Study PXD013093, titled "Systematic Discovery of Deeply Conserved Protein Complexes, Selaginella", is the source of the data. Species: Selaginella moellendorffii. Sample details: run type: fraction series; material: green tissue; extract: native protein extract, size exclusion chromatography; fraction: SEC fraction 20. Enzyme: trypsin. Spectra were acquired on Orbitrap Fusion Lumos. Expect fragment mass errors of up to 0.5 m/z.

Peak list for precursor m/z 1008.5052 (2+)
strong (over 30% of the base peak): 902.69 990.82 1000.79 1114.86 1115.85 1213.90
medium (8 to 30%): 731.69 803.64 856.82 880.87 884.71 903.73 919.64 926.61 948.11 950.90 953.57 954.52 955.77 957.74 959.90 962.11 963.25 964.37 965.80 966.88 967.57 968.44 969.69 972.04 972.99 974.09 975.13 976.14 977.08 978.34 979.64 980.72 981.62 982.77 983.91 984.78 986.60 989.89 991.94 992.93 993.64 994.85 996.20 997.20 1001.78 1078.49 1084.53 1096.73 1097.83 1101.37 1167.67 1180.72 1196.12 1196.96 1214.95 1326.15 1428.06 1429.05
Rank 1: TSDWVDVVNPATQEIVSR
Posterior probability: 90%
Could also be: none in contention
Molecular formula: C87H138N24O31
Calculated monoisotopic mass: 2014.9960 Da
Precursor mass error: -0.1 ppm
Explained intensity: 41%
Cleavages seen: 6 of 17
Residues whose order the peaks leave open: T1-V5, D6-V7, A11-T12, Q13-R18
Annotation:
mz,ion
731.69,y6
803.64,b7
884.71,b8-H2O
902.69,b8
903.73,y8
982.77,y9-H2O
1000.79,y9
1001.78,y9 iso1
1096.73,b10-NH3
1097.83,y10-NH3
1114.86,y10
1115.85,y10 iso1
1213.90,y11
1214.95,y11 iso1
1428.06,y13
1429.05,y13 iso1